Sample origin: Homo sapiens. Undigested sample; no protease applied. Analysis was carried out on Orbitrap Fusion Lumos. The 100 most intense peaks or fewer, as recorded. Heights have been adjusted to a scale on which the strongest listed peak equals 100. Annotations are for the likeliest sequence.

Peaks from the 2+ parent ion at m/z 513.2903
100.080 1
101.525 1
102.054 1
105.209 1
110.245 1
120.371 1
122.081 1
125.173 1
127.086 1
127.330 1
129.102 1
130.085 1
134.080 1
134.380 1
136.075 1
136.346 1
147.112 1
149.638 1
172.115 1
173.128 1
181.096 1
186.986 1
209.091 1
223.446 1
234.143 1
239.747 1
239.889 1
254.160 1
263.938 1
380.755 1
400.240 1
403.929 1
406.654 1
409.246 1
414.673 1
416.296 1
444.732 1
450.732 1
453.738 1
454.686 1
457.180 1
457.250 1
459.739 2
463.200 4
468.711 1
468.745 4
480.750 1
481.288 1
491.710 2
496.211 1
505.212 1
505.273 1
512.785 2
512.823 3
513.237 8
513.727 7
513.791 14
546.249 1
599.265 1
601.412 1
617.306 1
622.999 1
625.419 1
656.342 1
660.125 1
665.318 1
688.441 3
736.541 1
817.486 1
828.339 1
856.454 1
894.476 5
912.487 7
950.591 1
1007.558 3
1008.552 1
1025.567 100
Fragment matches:
416.296 → y3 +RKL
601.412 → y5 +GK
688.441 → y6 +S
817.486 → y7 +E
409.246 → y7++
209.091 → b2 +[Gln->pyro-Glu]-QP
894.476 → b8
400.240 → y7-H2O++
181.096 → a2
1025.567 → prec
102.054 → Imm-E
Ranked matches:
* [Gln->pyro-Glu]-QPESGKRKL (90%)
Elemental formula: C44H76N14O14
Precursor mass error: -0.5 ppm
Explained intensity: 57%
Bonds covered: 5 of 8
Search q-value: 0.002
Organism: Homo sapiens
Observed mass: 1024.566 Da
Residues whose order the peaks leave open: Q1-P2, G5-K6, R7-K8